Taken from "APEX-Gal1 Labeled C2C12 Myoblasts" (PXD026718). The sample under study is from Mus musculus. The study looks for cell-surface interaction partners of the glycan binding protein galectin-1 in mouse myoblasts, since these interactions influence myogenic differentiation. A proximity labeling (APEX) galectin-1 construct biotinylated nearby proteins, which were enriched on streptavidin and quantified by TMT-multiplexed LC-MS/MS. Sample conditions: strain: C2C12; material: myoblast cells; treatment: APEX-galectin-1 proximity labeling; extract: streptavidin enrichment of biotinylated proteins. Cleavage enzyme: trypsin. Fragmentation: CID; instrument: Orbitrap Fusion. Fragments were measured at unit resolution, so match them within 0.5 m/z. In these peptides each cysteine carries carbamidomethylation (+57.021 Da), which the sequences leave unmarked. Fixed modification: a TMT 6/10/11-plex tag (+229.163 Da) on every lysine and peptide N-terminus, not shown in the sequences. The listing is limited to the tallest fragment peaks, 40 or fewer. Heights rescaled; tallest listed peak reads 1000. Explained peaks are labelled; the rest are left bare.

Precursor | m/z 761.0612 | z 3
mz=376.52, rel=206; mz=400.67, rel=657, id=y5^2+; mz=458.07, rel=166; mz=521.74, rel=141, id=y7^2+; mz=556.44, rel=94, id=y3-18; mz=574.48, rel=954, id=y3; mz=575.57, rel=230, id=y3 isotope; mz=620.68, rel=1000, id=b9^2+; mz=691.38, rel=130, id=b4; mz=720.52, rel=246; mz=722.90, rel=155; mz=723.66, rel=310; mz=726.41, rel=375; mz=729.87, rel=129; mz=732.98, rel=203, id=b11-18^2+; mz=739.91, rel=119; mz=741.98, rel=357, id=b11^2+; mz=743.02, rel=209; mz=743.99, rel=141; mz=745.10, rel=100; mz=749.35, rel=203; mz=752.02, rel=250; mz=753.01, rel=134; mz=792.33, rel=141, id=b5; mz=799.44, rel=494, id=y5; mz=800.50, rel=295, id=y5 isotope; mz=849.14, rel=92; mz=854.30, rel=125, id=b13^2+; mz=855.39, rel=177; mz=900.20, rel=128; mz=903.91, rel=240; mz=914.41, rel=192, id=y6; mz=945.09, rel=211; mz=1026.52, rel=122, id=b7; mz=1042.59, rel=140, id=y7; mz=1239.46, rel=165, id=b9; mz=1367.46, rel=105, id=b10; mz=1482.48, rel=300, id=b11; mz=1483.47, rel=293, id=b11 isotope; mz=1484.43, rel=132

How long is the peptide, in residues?
It has 16 residues.

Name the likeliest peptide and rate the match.
1. GCPFTSFNVQDPQPTK [0.99]

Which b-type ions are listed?
b4, b5, b7, b9, b10, b11 and b13.

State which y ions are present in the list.
y3, y5, y6 and y7.

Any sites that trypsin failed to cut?
None present.